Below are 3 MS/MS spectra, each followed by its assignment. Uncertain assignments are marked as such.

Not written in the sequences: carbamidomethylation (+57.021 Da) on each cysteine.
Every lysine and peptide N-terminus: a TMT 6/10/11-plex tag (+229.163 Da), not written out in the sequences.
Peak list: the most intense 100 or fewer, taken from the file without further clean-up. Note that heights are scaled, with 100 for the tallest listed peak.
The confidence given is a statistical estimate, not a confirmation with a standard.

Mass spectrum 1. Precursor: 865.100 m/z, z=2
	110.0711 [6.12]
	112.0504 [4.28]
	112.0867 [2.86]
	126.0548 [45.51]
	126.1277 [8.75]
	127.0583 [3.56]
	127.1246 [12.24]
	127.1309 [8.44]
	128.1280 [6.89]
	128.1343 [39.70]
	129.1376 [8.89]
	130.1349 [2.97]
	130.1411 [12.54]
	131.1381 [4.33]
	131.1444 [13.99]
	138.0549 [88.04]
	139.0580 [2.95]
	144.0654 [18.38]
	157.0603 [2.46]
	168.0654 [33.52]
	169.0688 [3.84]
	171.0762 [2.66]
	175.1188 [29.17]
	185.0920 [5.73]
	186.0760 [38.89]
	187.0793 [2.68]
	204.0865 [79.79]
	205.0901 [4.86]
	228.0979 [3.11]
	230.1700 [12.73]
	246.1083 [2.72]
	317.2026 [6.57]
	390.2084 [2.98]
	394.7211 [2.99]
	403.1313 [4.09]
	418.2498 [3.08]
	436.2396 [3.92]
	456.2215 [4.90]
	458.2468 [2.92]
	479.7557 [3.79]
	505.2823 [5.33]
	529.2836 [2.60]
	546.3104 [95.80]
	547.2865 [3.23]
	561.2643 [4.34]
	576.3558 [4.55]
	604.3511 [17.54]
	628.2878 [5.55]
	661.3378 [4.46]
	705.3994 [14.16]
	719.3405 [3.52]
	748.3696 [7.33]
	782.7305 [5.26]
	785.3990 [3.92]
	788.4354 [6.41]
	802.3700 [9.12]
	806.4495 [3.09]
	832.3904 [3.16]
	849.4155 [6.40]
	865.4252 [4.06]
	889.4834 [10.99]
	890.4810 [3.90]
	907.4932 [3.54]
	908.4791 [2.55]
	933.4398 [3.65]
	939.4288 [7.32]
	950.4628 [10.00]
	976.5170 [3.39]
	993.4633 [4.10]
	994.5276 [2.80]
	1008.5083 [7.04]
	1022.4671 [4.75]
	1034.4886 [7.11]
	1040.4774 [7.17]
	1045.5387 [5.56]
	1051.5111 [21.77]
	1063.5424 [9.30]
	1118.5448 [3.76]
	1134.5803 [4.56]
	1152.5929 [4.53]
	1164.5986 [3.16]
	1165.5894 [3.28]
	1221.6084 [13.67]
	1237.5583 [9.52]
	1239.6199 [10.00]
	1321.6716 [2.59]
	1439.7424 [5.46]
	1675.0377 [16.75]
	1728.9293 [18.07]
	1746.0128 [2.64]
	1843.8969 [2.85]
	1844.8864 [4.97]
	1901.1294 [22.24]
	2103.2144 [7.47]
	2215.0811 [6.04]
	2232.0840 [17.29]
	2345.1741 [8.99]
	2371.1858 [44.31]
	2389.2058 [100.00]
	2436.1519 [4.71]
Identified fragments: -
ID: no peptide assigned

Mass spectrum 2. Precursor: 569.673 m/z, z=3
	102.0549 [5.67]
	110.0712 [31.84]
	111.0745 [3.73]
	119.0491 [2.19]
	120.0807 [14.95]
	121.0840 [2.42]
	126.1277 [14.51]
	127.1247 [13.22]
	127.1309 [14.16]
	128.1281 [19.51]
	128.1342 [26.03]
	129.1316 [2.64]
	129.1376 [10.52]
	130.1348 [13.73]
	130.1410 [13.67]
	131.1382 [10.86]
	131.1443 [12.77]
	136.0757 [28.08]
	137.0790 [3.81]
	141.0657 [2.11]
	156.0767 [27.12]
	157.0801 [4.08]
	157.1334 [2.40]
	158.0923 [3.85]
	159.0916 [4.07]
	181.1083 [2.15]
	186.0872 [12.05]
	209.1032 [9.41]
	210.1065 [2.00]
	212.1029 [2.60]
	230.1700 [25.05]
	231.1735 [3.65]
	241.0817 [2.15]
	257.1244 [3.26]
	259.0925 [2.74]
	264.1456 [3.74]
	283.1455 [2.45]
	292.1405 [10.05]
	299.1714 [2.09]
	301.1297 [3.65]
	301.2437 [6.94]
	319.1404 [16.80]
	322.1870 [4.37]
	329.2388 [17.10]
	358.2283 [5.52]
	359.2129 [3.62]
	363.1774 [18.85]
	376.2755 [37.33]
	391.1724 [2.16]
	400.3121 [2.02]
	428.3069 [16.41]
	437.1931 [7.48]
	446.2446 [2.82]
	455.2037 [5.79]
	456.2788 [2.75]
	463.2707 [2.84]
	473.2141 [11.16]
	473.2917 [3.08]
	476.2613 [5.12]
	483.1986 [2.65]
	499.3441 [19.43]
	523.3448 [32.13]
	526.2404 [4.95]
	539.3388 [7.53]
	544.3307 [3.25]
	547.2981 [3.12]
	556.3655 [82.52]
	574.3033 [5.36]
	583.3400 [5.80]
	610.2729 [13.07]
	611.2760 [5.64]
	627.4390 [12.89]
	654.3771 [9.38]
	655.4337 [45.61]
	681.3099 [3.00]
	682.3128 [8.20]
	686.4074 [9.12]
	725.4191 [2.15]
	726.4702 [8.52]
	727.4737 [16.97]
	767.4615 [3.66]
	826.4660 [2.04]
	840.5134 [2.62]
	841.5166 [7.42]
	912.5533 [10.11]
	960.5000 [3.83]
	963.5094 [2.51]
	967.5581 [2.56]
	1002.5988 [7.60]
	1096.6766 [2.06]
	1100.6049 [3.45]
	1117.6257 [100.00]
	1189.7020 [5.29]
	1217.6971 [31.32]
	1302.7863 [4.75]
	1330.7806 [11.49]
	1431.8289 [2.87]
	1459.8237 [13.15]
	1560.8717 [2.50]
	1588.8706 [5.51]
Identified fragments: -
ID: unidentified

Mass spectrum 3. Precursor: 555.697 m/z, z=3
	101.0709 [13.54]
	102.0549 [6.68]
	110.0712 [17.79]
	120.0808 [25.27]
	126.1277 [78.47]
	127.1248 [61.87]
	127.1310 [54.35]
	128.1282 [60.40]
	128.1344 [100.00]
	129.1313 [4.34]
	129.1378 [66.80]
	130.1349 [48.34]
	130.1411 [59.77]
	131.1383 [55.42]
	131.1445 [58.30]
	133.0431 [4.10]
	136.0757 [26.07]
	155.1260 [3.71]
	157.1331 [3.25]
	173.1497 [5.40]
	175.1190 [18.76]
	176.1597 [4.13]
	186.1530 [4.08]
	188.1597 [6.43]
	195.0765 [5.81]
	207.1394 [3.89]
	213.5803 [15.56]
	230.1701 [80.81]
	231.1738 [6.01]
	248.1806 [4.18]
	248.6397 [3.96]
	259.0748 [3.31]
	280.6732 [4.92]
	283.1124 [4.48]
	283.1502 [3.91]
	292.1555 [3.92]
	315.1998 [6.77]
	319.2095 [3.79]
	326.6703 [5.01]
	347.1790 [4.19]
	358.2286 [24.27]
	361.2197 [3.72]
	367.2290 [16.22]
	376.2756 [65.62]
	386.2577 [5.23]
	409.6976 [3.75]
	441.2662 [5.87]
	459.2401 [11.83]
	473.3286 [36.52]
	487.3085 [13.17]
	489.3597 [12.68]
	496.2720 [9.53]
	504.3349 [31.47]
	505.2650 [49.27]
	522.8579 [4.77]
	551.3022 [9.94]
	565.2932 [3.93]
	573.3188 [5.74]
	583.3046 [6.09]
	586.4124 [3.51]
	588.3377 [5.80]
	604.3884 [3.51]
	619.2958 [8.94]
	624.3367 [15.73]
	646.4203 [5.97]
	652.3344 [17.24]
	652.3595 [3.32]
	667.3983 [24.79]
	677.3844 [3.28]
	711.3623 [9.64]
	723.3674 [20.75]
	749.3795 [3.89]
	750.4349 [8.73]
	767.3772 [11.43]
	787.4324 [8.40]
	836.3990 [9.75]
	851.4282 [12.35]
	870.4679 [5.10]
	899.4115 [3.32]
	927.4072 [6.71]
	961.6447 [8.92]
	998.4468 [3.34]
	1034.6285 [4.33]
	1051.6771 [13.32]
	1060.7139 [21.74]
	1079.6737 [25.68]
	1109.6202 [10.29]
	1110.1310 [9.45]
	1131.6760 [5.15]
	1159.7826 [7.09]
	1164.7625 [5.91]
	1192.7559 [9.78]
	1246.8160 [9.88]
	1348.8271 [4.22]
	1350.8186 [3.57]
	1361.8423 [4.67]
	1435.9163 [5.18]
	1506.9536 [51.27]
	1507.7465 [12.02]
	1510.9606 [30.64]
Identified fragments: imm. H at 110.0712, tag reporter at 126.1277, tag reporter at 127.1248, tag reporter at 127.1310, tag reporter at 128.1282, tag reporter at 128.1344, tag reporter at 129.1313, tag reporter at 129.1378, tag reporter at 130.1349, tag reporter at 130.1411, tag reporter at 131.1383, tag reporter at 131.1445, tag ion at 230.1701, tag ion isotope at 231.1738, b2 at 358.2286, y1 at 376.2756, y2 at 473.3286, y3 at 586.4124, a7 at 1051.6771, b7 at 1079.6737, a8 at 1164.7625, b8 at 1192.7559
ID: GAGLKGHLPK [toss-up]

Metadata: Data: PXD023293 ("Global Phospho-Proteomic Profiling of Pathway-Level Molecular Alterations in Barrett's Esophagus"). The sample was prepared from Homo sapiens. Digested with trypsin. Acquired on Q Exactive HF-X. Multiply charged fragments may be listed at their singly charged m/z, since the data were charge-deconvoluted.